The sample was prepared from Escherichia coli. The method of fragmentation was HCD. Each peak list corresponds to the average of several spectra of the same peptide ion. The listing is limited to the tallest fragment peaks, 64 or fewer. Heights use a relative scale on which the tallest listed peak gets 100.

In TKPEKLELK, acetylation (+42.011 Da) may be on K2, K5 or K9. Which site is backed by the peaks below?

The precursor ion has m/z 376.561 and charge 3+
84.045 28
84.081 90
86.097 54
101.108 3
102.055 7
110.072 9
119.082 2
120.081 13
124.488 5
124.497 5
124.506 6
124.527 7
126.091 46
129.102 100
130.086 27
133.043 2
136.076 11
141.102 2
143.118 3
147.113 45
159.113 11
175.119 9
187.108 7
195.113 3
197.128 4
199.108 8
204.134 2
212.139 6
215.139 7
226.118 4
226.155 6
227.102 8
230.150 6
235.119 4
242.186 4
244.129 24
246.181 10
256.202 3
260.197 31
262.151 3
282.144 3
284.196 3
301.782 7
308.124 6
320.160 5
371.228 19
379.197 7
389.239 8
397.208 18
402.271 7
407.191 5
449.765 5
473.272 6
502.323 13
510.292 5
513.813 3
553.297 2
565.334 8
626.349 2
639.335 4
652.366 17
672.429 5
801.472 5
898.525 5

The modification is placed on K5, which gives TKPEK(ac)LELK. The ion evidence from b2 at 230.150, y5 at 672.429 and y6 at 801.472 matches a modified K5 and not a modification on K2. There is a fit between y1 at 147.113, y2 at 260.197 and y4 at 502.323 and K5, and none between y1 at 147.113, y2 at 260.197 and y4 at 502.323 and K9.

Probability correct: 99%
Interpreted peaks: 147.11 = y1, 260.20 = y2, 389.24 = y3, 502.32 = y4, 672.43 = y5, 801.47 = y6, 898.53 = y7, 449.77 = y7²⁺, 513.81 = y8²⁺, 230.15 = b2, 626.35 = b5, 129.10 = y1-H2O, 130.09 = y1-NH3, 242.19 = y2-H2O, 371.23 = y3-H2O, 212.14 = b2-H2O, 379.20 = int(PEK(ac)-H2O), 397.21 = int(PEK(ac)), 510.29 = int(PEK(ac)L), 639.34 = int(PEK(ac)LE), 84.05 = imm(E-H2O), 84.08 = imm(K-NH3), 86.10 = imm(L/I), 101.11 = imm(K), 102.06 = imm(E), 126.09 = imm(K(ac)-NH3), 143.12 = imm(K(ac))